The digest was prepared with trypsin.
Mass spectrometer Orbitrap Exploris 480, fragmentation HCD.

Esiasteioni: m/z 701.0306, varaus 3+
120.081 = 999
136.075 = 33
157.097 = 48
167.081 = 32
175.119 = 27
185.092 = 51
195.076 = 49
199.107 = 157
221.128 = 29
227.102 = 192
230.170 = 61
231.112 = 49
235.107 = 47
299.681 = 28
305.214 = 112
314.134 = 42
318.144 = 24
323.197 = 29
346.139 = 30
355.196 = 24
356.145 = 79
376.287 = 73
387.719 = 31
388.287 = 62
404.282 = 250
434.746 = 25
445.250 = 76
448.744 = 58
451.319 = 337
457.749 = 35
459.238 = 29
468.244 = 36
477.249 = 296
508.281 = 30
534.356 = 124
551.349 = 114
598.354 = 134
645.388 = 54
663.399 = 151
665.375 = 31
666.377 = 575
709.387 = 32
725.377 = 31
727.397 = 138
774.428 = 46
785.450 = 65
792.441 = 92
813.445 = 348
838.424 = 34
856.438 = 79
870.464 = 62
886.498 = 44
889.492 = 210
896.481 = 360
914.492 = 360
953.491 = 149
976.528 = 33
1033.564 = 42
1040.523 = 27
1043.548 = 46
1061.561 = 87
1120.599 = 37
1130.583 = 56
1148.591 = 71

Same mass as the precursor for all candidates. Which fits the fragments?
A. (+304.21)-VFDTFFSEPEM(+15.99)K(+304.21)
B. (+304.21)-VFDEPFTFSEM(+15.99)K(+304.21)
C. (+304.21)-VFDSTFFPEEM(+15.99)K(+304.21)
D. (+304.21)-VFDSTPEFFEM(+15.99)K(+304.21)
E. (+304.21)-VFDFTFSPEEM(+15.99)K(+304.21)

(+304.21)-VFDFTFSPEEM(+15.99)K(+304.21), choice E.

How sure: 0.99
Annotation: {"451.319": "y1 +K(+304.21)", "598.354": "y2 +M(+15.99)", "299.681": "y2^2+", "727.397": "y3 +E", "856.438": "y4 +E", "953.491": "y5 +P", "477.249": "y5^2+", "1040.523": "y6 +S", "404.282": "b1 +(+304.21)-V", "551.349": "b2 +F", "666.377": "b3 +D", "813.445": "b4 +F", "914.492": "b5 +T", "1061.561": "b6 +F", "1148.591": "b7 +S", "534.356": "y2-CH4SO", "663.399": "y3-CH4SO", "709.387": "y3-H2O", "355.196": "y3-H2O^2+", "792.441": "y4-CH4SO", "838.424": "y4-H2O", "889.492": "y5-CH4SO", "445.250": "y5-CH4SO^2+", "468.244": "y5-H2O^2+", "976.528": "y6-CH4SO", "896.481": "b5-H2O", "1043.548": "b6-H2O", "1130.583": "b7-H2O", "376.287": "a1", "785.450": "a4", "886.498": "a5", "1033.564": "a6", "1120.599": "a7", "157.097": "SP-CO internal", "167.081": "SP-H2O internal", "185.092": "SP internal", "199.107": "PE-CO internal", "227.102": "PE internal", "235.107": "FS internal", "314.134": "SPE internal", "356.145": "PEE internal", "120.081": "Imm-F", "305.214": "tag ion"}